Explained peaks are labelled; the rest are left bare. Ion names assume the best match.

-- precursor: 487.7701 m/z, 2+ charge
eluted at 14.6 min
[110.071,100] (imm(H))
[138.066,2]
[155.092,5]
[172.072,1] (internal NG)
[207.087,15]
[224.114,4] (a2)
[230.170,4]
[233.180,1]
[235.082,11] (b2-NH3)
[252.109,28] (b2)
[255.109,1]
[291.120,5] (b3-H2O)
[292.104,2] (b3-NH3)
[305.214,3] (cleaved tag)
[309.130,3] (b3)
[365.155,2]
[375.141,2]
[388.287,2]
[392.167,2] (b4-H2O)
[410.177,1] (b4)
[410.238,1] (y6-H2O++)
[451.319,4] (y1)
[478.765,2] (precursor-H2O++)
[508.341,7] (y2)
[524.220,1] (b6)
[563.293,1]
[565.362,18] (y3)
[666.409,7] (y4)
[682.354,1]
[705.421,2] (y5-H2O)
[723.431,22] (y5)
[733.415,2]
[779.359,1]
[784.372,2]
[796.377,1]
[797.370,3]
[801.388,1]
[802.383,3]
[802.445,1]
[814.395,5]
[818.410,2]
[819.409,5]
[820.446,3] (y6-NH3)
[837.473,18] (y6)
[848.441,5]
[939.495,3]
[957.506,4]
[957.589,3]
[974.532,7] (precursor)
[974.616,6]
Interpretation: HNGTGGK[TMTpro] - 0.99
Modifications: a TMTpro tag on K7
Elemental formula: C34[13C]7H68N12[15N]2O13
Share of listed intensity explained: 75%
Backbone bonds with an ion: 6 of 6
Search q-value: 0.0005
Residues whose order the peaks leave open: none

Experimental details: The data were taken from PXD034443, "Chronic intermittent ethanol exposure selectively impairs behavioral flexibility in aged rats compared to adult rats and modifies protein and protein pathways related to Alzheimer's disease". Species: Rattus norvegicus. Sample details: material: hippocampus; time: aged (70 weeks old at start); extract: phosphopeptide enrichment; tmt mix: ethanol gavage and water gavage rats; fraction: 5. Proteins were digested with trypsin. The experiment used Q Exactive HF as its mass spectrometer.